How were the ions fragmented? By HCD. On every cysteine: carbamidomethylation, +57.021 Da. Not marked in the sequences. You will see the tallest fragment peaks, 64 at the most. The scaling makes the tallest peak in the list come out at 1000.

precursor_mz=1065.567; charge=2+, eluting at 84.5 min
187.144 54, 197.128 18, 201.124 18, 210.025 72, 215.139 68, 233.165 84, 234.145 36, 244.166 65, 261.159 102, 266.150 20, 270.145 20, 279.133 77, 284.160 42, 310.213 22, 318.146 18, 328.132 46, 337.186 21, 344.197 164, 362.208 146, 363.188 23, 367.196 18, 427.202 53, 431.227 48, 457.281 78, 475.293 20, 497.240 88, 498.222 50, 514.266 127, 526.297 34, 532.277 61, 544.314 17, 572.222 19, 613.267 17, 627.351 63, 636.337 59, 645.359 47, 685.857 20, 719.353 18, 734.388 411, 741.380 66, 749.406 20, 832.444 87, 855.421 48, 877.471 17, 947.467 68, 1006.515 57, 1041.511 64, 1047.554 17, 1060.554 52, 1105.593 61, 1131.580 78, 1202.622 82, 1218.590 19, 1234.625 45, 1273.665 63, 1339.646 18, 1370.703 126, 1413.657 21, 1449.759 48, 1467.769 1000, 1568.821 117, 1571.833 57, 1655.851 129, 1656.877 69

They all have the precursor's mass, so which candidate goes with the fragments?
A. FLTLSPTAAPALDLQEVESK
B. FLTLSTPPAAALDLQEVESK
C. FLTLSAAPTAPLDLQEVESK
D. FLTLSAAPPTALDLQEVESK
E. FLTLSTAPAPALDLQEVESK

Candidate B, FLTLSTPPAAALDLQEVESK.

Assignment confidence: 0.99
What each peak is: y2 234.145; y3 363.188; y6 719.353; y7 832.444; y8 947.467; y9 1060.554; y10 1131.580; y11 1202.622; y12 1273.665; y13 1370.703; y13²⁺ 685.857; y14 1467.769; y14²⁺ 734.388; y15 1568.821; y16 1655.851; b2 261.159; b3 362.208; b4 475.293; y14-H2O 1449.759; b3-H2O 344.197; b4-H2O 457.281; b5-H2O 544.314; b6-H2O 645.359; a2 233.165; int(LT-CO) 187.144; int(LT-H2O) 197.128; int(LS) 201.124; int(LT) 215.139; int(PPA) 266.150; int(PPAA) 337.186; int(TPPA) 367.196